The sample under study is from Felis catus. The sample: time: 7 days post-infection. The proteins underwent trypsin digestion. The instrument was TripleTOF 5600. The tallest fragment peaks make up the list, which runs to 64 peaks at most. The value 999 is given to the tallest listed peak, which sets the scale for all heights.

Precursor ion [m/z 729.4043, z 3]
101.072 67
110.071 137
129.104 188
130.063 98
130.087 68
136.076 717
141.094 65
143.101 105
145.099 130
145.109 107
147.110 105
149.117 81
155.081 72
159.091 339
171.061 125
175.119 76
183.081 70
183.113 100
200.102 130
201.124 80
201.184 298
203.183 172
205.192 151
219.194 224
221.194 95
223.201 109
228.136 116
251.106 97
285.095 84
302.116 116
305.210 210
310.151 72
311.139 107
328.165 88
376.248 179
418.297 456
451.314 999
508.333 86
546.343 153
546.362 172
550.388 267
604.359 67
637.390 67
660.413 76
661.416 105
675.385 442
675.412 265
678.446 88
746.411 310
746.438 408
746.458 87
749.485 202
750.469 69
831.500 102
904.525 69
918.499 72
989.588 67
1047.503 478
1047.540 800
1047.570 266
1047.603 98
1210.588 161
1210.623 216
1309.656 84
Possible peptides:
1. [iTRAQ8plex]-LQEAWDYVQAQVK[iTRAQ8plex] - 99%
Mods: an iTRAQ 8-plex tag on the N-terminus and an iTRAQ 8-plex tag on K13; Theoretical neutral mass: 2185.1993 Da; Mass error: -3.8 ppm; Matched intensity: 49%; From protein: Tetraspanin (CD82, A0ABI7XLZ7)
Matched peaks: y1 at 451.314; y2 at 550.388; y3 at 678.446; y4 at 749.485; b1 at 418.297; b2 at 546.362; b3 at 675.385; b4 at 746.438; b6 at 1047.540; b7 at 1210.588; b8 at 1309.656; y3-NH3 at 661.416; int. QA at 200.102; int. VQ at 228.136; int. WD at 302.116; int. QAQ at 328.165; imm(Q) at 101.072; imm(Y) at 136.076; imm(W) at 159.091